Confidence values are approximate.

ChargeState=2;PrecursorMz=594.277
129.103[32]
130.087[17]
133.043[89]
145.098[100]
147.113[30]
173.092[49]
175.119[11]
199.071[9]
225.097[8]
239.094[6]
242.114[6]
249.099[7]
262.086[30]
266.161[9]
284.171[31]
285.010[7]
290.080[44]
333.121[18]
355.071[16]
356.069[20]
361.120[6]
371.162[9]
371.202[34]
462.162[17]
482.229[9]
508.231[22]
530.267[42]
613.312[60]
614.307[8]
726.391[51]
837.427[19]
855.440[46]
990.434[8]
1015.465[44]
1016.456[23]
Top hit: TAC[Carbamidomethyl]EINQSHK
Match confidence: near certain
PTMs: carbamidomethylation on C3 | Elemental formula: C47H78N16O18S | Theoretical neutral mass: 1186.5401 Da | Explained intensity: 82% | Protein match: Xin actin-binding repeat-containing protein 2 (Xirp2, Q71LX6) | Species: Rattus norvegicus
What each peak is: 145.098: a2, 133.043: C(cam) immonium, 613.312: y5, 726.391: y6, 173.092: b2, 855.440: y7, 1015.465: y8, 290.080: int C[Carbamidomethyl]E, 371.202: y3, 129.103: y1-H2O, 284.171: y2, 147.113: y1, 262.086: int C[Carbamidomethyl]E-CO, 508.231: y8(2+), 837.427: y7-H2O, 333.121: b3, 462.162: b4, 130.087: y1-NH3, 482.229: y4-NH3, 266.161: y2-H2O, 225.097: int SH, 361.120: int AC[Carbamidomethyl]E

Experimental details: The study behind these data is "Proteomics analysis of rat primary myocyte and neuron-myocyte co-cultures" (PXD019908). The origin of the sample is Rattus norvegicus. Sample details: material: neonatal cardiomyocyte and sympathetic neuron co-culture cells; treatment: co-culture with sympathetic stellate neurons. Proteins were digested with trypsin. Spectrometer: Q Exactive.